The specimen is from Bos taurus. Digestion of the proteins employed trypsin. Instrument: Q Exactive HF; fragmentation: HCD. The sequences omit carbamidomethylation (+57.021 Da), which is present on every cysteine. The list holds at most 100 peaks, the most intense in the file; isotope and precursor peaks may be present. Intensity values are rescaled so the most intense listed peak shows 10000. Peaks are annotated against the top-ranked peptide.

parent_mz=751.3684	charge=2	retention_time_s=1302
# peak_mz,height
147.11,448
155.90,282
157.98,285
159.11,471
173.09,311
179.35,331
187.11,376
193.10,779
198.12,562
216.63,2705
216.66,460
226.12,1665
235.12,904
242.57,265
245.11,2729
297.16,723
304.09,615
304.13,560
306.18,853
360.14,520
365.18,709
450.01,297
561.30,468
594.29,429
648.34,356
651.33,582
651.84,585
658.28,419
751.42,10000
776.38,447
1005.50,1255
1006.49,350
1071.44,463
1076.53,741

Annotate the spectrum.
1005.50 is y9, 1076.53 is y10, 297.16 is internal APQ, 365.18 is y3, 651.33 is y12^2, 561.30 is y5, 147.11 is y1, 776.38 is y7, 594.29 is y11-NH3^2, 648.34 is y6, 173.09 is a2

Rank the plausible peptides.
1) EAPQATQQSPVSMK [0.99]

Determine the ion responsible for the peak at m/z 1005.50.
The peak at m/z 1005.50 is the ion y9, which here means the last 9 residues (TQQSPVSMK), charge 1+.

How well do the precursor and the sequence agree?
Compared with the calculated m/z (751.3694), the error amounts to -1.3 ppm.

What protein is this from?
MYB binding protein 1a (MYBBP1A, E1BKX3), residues 1172 to 1185.

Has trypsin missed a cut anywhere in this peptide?
No missed cleavages.